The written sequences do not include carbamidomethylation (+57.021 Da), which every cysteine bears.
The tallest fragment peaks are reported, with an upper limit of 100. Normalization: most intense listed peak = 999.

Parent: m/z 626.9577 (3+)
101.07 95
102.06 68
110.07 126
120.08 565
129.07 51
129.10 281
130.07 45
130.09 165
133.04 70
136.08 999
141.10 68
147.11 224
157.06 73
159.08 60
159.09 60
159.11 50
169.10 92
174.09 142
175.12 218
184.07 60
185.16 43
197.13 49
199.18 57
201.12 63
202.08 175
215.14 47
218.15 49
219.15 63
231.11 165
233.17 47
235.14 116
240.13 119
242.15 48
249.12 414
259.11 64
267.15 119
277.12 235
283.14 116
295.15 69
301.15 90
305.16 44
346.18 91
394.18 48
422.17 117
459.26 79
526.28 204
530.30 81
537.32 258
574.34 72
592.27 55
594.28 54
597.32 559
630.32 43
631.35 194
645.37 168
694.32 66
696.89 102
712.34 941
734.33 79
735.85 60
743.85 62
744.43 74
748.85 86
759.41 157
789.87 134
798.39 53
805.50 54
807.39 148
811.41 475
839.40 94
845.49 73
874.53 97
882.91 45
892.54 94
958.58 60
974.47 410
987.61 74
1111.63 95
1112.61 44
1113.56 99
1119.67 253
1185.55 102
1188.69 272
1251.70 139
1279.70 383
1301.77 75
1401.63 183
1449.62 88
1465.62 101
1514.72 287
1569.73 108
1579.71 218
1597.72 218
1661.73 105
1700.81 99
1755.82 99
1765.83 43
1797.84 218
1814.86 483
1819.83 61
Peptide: NSVLTYLLQDSM[Oxidation]GGQAK with a calcium ion in place of two protons (+37.947 Da) (unlocalised)
Confidence in the match: 0.40
Peak labels: 101.07 [imm. Q] | 129.10 [y1-H2O] | 130.09 [y1-NH3] | 136.08 [imm. Y] | 147.11 [y1] | 174.09 [a2] | 184.07 [b2-H2O] | 201.12 [y2-NH3] | 202.08 [b2] | 218.15 [y2] | 283.14 [b3-H2O] | 301.15 [b3] | 630.32 [y7-CH4SO] | 694.32 [y7] | 789.87 [y14++] | 839.40 [y15++] | 882.91 [y16++] | 1185.55 [b10] | 1401.63 [y13-CH4SO] | 1465.62 [y13] | 1514.72 [y14-CH4SO] | 1597.72 [b15-CH4SO] | 1661.73 [b15] | 1700.81 [y16-CH4SO]

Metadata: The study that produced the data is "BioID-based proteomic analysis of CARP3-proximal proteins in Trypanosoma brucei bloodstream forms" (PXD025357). Sample source (organism): Trypanosoma brucei. Sample conditions: material: cells; time: bloodstream form. The digest was prepared with trypsin. Instrument used: Q Exactive. Fragments with a clear isotope pattern were recalculated as singly charged ions.